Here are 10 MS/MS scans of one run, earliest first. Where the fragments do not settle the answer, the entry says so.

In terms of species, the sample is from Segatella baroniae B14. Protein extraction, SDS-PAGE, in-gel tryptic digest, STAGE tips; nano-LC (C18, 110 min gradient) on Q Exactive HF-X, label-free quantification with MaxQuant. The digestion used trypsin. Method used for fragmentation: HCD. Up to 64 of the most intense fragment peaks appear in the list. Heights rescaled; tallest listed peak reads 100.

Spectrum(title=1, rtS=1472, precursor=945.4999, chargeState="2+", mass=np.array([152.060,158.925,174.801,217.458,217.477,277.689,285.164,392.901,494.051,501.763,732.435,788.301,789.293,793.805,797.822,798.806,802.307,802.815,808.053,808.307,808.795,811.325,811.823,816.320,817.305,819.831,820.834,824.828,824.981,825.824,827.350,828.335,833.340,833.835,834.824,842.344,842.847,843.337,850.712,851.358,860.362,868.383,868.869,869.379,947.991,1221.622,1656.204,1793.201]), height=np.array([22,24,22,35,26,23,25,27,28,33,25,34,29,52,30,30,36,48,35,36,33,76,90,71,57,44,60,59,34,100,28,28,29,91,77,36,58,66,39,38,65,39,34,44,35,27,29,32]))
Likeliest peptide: no peptide assigned

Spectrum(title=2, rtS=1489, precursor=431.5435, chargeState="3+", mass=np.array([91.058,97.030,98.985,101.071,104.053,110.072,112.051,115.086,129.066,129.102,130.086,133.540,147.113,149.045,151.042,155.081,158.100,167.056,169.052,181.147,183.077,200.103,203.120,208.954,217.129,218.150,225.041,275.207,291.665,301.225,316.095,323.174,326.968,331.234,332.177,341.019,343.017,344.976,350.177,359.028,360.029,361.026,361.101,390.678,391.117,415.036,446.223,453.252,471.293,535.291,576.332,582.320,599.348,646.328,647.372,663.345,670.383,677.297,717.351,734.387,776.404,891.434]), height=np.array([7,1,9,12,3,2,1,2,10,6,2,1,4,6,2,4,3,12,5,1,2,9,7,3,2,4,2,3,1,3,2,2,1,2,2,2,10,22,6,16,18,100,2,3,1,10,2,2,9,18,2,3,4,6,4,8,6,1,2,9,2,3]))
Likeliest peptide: MVGNDEATAEKK 90%
Chemical formula: C52H89N15O21S | From protein: Endopeptidase PepO (pepO, D8DW82) | Residues: 206-217
Peaks accounted for: 203.12 [a2], 129.10 [y1-H2O], 147.11 [y1], 647.37 [y6], 891.43 [y8], 275.21 [y2], 104.05 [imm M], 576.33 [y5], 130.09 [y1-NH3], 776.40 [y7], 446.22 [y8(2+)]
Probable co-eluting peptide: GAAQGM(+15.99)LAK, 2+, precursor 431.73. Ions: 129.07 [b2], 200.10 [b3], 218.15 [y2], 331.23 [y3], 535.29 [y5], 663.35 [y6], 734.39 [y7]

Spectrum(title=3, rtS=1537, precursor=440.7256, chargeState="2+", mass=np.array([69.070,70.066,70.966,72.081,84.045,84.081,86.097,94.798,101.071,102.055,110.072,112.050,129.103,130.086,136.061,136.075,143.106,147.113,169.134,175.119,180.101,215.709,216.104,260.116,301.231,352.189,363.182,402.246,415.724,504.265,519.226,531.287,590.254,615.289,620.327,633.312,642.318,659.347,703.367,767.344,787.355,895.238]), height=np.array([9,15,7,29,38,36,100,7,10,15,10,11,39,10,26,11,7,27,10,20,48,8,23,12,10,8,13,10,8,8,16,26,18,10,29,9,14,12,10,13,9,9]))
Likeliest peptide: no peptide assigned

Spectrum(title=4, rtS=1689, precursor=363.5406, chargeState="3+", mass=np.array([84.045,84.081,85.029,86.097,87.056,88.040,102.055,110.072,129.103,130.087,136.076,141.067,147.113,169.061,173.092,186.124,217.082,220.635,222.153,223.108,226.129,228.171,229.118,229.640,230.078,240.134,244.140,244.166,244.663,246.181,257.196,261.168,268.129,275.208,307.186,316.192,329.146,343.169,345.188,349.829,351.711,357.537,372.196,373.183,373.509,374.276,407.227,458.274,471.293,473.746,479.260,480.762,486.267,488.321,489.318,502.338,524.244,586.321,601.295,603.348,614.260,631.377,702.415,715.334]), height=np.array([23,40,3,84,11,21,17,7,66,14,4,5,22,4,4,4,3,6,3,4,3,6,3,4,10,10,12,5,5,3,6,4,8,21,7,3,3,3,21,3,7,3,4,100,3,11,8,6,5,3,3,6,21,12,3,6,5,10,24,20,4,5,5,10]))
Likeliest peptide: VNSDWLVKK 30%
Peaks accounted for: 86.10 [imm L/I], 129.10 [y1-H2O], 84.08 [imm K-NH3], 147.11 [y1], 88.04 [imm D], 275.21 [y2], 486.27 [y8-H2O(2+)], 130.09 [y1-NH3], 374.28 [y3], 87.06 [imm N], 715.33 [b6], 257.20 [y2-H2O], 186.12 [a2], 357.54 [parent-H2O(3+)]

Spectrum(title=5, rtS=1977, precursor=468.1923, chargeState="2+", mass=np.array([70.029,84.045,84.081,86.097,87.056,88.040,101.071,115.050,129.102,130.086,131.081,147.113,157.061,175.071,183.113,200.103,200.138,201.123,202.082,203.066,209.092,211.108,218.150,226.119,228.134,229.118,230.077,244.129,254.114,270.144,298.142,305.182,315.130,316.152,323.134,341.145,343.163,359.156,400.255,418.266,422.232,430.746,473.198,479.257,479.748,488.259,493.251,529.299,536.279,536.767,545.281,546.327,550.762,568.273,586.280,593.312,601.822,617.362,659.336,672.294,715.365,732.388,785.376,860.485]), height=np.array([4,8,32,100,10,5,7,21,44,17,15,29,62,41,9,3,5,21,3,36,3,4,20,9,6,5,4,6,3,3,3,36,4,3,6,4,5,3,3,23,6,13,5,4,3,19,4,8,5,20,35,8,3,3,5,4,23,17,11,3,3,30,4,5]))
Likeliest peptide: unidentified
Part of the spectrum fits: SDLNDKDAQLSAK, 3+, precursor 468.90. Ions: 147.11 [y1], 203.07 [b2], 218.15 [y2], 305.18 [y3], 316.15 [b3], 418.27 [y4], 546.33 [y5], 617.36 [y6], 732.39 [y7], 860.49 [y8]

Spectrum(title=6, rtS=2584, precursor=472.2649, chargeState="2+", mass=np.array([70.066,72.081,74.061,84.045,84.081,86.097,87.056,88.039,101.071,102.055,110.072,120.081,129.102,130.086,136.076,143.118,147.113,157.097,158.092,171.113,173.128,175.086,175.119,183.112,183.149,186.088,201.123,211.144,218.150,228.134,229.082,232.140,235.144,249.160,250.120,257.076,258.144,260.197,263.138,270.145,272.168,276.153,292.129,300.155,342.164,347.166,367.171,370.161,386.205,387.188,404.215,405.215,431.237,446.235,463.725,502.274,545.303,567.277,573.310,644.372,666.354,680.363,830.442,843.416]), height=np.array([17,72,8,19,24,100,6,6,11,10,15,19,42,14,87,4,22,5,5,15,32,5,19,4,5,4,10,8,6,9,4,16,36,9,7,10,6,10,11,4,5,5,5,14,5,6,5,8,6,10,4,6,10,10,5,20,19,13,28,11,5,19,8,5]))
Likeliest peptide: IGLSATPER 50%
Peaks accounted for: 86.10 [imm L/I], 573.31 [y5], 175.12 [y1], 84.05 [imm E-H2O], 70.07 [imm P], 171.11 [b2], 102.06 [imm E], 74.06 [imm T], 830.44 [y8], 258.14 [internal GLS], 158.09 [y1-NH3], 270.15 [internal ATP], 143.12 [a2]

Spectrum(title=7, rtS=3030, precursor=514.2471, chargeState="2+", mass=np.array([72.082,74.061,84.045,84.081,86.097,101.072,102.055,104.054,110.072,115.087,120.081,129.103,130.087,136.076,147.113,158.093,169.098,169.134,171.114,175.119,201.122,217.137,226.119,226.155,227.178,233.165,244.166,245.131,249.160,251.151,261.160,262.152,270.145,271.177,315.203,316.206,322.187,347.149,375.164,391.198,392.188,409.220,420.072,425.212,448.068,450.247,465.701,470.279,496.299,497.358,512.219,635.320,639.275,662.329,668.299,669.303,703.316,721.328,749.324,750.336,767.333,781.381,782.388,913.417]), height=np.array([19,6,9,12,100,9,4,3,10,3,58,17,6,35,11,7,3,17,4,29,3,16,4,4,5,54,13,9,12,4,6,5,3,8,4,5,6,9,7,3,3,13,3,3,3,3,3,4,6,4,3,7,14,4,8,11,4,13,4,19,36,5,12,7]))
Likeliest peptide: unidentified

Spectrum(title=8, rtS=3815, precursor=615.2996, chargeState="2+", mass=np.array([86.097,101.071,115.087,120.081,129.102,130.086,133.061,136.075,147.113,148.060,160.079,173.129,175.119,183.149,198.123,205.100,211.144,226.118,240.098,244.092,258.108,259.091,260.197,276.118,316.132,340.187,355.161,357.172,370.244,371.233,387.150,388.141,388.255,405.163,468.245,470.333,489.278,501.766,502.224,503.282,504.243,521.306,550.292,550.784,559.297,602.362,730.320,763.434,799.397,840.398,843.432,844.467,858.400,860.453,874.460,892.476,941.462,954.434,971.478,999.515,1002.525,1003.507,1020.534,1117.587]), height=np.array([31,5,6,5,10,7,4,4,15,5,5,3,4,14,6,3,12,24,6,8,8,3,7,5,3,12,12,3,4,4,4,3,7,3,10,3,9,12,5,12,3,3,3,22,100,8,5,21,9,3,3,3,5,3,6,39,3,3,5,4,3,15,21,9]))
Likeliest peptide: unknown
Part of the spectrum fits: IPQEFLDQIK, 2+, precursor 615.84. Ions: 147.11 [y1], 211.14 [b2], 260.20 [y2], 388.26 [y3], 468.25 [b4], 503.28 [y4], 763.43 [y6], 892.48 [y7], 971.48 [b8], 1020.53 [y8], 1117.59 [y9]

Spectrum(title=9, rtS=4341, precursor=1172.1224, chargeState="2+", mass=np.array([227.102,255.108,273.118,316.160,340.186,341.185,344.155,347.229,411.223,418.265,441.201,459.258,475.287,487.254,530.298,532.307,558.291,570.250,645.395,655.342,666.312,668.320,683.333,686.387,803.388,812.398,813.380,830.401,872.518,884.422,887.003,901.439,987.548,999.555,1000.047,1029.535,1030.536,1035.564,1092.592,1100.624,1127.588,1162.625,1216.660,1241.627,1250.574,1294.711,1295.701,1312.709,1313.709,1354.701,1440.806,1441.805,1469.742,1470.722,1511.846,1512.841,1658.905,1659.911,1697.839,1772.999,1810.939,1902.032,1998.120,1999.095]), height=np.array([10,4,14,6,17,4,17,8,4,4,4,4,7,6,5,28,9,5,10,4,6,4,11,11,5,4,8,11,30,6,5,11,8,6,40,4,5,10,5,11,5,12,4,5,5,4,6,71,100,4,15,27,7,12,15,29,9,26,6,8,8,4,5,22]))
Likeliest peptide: none found
Part of the spectrum fits: ASNAPELFAKPDIDGGLIGGASLK, 2+, precursor 1171.12. Ions: 273.12 [b3], 344.16 [b4], 347.23 [y3], 418.27 [y4], 475.29 [y5], 532.31 [y6], 570.25 [b6], 645.40 [y7], 683.33 [b7], 830.40 [b8], 872.52 [y10], 901.44 [b9], 987.55 [y11], 1029.54 [b10], 1100.62 [y12], 1312.71 [y14], 1354.70 [b13], 1440.81 [y15], 1511.85 [y16], 1658.91 [y17]

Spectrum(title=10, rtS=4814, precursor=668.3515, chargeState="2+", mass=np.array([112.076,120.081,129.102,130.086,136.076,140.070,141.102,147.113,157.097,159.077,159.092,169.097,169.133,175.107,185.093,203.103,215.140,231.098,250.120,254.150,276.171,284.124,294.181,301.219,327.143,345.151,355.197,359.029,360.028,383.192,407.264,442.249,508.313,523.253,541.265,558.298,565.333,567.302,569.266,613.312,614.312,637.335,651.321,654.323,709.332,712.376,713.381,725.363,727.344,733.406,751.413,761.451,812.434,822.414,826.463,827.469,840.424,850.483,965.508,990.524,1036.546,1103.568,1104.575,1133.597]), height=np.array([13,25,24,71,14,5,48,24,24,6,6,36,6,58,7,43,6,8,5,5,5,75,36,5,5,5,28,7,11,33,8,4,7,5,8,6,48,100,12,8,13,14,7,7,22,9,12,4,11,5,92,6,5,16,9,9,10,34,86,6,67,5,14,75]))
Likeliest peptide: no reliable match